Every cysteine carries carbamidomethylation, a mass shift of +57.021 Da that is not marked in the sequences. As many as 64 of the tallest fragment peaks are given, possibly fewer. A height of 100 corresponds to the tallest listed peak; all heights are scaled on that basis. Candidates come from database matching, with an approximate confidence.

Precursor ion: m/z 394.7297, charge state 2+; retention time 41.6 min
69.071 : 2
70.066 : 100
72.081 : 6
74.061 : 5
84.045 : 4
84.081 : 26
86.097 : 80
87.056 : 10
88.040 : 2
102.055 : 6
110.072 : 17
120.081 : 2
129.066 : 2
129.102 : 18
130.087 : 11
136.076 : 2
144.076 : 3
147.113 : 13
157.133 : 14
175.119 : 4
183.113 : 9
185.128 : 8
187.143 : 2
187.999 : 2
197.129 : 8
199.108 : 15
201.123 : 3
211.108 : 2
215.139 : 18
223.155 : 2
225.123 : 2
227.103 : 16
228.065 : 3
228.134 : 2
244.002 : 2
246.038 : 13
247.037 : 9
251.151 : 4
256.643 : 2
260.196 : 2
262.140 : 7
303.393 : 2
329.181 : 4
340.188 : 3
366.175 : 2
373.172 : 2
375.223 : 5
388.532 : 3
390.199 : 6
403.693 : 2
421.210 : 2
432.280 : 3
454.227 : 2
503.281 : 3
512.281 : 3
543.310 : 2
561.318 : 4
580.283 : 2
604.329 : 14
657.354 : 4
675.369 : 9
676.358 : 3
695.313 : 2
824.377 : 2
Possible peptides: {"LATLNEK": "near certain, 99%"}
PTMs: none | Elemental formula: C34H61N9O12 | Matched intensity: 44% | Bonds covered: 5 of 6 | Precursor neutral mass: 787.445 Da | Stretches of unproven order: N5-E6
Identified fragments:
y1	147.113
y3	390.199
y4	503.281
y5	604.329
y6	675.369
b2	185.128
y1-H2O	129.102
y1-NH3	130.087
y3-NH3	373.172
y6-H2O	657.354
y6-H2O++	329.181
a2	157.133
immonium T	74.061
immonium E-H2O	84.045
immonium K-NH3	84.081
immonium L/I	86.097
immonium N	87.056
immonium E	102.055

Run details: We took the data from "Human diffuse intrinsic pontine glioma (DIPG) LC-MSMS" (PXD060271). Sample from Homo sapiens. Proteins were subjected to digestion with trypsin. The mass spectrometer used was Q Exactive HF, with HCD as the fragmentation method.